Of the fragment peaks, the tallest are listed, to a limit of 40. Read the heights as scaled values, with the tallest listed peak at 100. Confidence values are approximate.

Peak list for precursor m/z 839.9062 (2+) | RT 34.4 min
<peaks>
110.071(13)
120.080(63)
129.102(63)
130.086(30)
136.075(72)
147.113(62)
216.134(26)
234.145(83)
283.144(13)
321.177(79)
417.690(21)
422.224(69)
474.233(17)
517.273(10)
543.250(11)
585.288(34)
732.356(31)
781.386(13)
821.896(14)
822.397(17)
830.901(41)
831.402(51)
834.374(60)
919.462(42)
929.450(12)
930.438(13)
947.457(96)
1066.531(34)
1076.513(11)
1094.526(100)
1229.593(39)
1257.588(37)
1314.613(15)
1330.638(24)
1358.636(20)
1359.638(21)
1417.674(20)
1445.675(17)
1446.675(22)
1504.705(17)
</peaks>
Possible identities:
1. (ac)-ETNRYQIFYTSSK [0.40]
Labelled peaks: 147.113 [y1], 234.145 [y2], 321.177 [y3], 422.224 [y4], 585.288 [y5], 732.356 [y6], 543.250 [b4], 834.374 [b6], 417.690 [b6(2+)], 947.457 [b7], 474.233 [b7(2+)], 1094.526 [b8], 1257.588 [b9], 1358.636 [b10], 1445.675 [b11], 129.102 [y1-H2O], 130.086 [y1-NH3], 216.134 [y2-H2O], 929.450 [b7-H2O], 930.438 [b7-NH3], 1076.513 [b8-H2O], 919.462 [a7], 1066.531 [a8], 1229.593 [a9], 1330.638 [a10], 1417.674 [a11], 830.901 [parent-H2O(2+)], 120.080 [Imm-F], 136.075 [Imm-Y], 831.402 [parent-H2O(2+) 13C], 1359.638 [b10 13C], 1446.675 [b11 13C]

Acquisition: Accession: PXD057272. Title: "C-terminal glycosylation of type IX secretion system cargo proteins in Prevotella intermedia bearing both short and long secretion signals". The sample was taken from Prevotella intermedia ATCC 25611 = DSM 20706. Cleavage enzyme: trypsin. Measured on Orbitrap Fusion Lumos.